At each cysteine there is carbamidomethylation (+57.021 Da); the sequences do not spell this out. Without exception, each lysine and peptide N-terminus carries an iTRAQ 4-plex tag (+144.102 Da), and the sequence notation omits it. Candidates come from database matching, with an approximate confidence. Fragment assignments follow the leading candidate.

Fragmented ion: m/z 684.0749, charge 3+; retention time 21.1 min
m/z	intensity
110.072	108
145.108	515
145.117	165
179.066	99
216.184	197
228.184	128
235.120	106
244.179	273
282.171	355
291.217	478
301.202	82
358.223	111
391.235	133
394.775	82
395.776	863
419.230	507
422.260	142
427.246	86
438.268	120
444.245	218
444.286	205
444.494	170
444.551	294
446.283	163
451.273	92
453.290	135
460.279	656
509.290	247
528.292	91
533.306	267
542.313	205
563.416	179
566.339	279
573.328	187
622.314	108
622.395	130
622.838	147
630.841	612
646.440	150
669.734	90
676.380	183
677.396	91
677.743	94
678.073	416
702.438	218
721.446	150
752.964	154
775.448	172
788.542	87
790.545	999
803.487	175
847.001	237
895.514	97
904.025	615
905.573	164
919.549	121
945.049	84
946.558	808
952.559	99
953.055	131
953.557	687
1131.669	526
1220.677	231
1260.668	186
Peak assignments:
790.545  y5
395.776  y5²⁺
460.279  b6²⁺
904.025  y13²⁺
630.841  b9²⁺
1131.669  y8
145.108  intact tag
291.217  y1
678.073  p-H2O³⁺
566.339  y8²⁺
244.179  b1
847.001  y12²⁺
702.438  y9²⁺
444.286  y6-H2O²⁺
216.184  a1
573.328  b8²⁺
1260.668  b9
563.416  y2
803.487  y11²⁺
905.573  y6
752.964  y10²⁺
453.290  y6²⁺
919.549  b6
358.223  b2
895.514  y13-NH3²⁺
451.273  b6-H2O²⁺
528.292  b4-H2O
427.246  b3-H2O
Proposed sequence: VNSTTKPEDGGLKK
Conf.: secure
Calculated mass: 2049.1917 Da
Precursor mass error: +5.4 ppm
Bonds covered: 10 of 13
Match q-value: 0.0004
Protein match: DDB1- and CUL4-associated factor 1 (DCAF1, Q9Y4B6)
Precursor neutral mass: 2049.203 Da
Residues whose order the peaks leave open: P7-E8, G10-L12

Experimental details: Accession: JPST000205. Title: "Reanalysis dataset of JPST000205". Origin (species): Homo sapiens. The sample: strain: HCT116; material: cells; health: colorectal cancer; itraq mix: metastatic clone (116, 117) vs non-metastatic parent clone (114, 115). Proteins were proteolysed with trypsin. Instrument for these spectra: LTQ Orbitrap Velos.